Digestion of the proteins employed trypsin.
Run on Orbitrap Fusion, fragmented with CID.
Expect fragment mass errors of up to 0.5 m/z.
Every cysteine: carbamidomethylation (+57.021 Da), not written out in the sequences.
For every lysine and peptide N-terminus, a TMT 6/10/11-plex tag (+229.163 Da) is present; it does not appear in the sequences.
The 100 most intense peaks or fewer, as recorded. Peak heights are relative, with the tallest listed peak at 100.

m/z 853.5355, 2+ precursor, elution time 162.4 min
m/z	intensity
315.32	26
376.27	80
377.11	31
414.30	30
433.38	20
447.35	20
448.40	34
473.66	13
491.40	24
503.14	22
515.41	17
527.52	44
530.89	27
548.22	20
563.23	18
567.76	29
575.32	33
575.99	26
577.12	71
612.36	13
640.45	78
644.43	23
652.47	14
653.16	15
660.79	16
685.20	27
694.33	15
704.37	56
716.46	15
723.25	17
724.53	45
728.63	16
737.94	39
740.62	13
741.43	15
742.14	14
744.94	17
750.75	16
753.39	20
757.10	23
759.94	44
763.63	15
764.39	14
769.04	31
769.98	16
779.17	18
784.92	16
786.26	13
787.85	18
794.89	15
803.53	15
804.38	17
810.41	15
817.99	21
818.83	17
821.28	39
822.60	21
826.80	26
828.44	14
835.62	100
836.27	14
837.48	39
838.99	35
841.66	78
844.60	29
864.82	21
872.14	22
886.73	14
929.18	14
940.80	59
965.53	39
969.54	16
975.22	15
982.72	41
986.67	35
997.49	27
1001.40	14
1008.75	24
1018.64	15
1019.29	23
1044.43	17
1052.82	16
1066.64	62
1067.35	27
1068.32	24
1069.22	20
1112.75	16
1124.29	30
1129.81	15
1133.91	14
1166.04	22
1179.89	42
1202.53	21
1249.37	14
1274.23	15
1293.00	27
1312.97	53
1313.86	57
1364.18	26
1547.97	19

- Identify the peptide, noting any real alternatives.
  LALLTQLFGSGK 0.99

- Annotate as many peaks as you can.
  y1+ 376.27, b4+ 640.45, y4+ 577.12, y8+ 1066.64, y5+ 724.53, b3+ 527.52, y9+ 1179.89, b7+ 982.72, y6+ 837.48, y7+ 965.53, b2+ 414.30, prec-H2O++ 844.60, a1+ 315.32, y2+ 433.38, b8-NH3+ 1112.75, b5+ 741.43, b8+ 1129.81

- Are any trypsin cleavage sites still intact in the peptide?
  No site was missed.